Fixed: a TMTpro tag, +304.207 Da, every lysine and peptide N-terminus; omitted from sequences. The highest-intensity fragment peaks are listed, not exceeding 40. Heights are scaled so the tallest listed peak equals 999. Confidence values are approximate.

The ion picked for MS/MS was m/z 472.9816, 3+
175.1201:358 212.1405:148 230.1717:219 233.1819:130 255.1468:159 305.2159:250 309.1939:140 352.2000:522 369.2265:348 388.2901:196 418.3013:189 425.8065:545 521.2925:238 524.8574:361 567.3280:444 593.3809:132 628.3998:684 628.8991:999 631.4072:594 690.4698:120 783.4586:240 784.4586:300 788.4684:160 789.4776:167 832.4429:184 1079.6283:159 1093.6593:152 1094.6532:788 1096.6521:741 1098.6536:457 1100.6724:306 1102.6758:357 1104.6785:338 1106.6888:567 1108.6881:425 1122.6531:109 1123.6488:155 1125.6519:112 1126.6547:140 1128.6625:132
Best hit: LKPTPPR
Conf.: 0.60
What each peak is:
- y1, 175.12
- y2-NH3, 255.15
- tag ion, 305.22
- y3-NH3, 352.20
- y3, 369.23
- b1, 418.30
- b2++, 425.81
- b4++, 524.86
- y5, 567.33

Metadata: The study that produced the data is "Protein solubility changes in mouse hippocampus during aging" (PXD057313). The sample originates from Mus musculus. Conditions of this sample: run type: fraction series; material: hippocampus; fraction: 20. Digestion protease: trypsin. Acquisition details: instrument Orbitrap Exploris 480, fragmentation HCD.